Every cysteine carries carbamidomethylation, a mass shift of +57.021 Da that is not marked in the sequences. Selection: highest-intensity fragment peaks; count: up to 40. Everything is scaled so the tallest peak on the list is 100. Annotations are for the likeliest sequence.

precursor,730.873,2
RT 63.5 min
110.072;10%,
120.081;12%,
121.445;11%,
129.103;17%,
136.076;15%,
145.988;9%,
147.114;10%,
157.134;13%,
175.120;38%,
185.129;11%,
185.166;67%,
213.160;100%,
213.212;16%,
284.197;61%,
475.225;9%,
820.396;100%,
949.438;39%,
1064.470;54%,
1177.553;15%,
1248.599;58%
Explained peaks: immonium F (120.081), int(LA-CO) (157.134), y1 (175.120), int(LA) (185.129), a2 (185.166), b2 (213.160), b3 (284.197), y4 (475.225), y7 (820.396), y8 (949.438), y9 (1064.470), y10 (1177.553), y11 (1248.599)
Rank 1: VLALDEPTFGQDR
Chance of being right: 0.99
Mods: none
Formula: C64H101N17O22
Bond coverage: 7 of 12
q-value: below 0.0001
Order taken from the database: V1-L2, P7-F9, G10-D12

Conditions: Source species: Microbacterium sp. Sample details: strain: HG3. The protease used was trypsin. Mass spectrometer used: Q Exactive HF.